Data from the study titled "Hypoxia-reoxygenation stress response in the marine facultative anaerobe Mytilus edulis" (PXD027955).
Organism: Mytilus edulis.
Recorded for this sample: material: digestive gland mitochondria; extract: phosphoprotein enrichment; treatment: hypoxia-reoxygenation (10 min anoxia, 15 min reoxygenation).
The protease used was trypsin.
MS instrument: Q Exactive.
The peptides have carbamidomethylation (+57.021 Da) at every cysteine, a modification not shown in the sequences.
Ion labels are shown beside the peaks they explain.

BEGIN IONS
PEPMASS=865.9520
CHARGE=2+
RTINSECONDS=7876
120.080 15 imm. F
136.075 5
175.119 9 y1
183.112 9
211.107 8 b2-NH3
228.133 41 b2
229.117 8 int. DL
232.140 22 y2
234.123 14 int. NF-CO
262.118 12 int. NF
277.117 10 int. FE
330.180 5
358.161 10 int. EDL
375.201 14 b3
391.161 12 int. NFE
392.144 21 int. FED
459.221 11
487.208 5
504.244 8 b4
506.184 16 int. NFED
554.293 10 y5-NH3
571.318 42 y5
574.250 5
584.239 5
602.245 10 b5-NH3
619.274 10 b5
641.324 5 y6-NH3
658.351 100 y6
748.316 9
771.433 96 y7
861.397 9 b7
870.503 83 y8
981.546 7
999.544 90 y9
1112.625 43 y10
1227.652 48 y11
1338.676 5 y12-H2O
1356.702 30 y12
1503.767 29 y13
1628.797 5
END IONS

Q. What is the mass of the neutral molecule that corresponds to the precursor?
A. With 1.00728 as the proton mass, (m/z − 1.00728) × 2 = 1729.889 Da.

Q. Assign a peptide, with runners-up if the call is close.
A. INFEDLEVISPIEGR
Confidence: very high, 99%

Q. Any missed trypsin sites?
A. Zero.

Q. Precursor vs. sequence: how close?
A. The expected m/z is 865.9516, making the error +0.5 ppm.

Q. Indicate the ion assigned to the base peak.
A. The ion observed at m/z 658.351 is y6. It represents the last 6 residues (SPIEGR), charge 1+.

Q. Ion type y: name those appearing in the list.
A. y1, y2, y5, y6, y7, y8, y9, y10, y11, y12 and y13.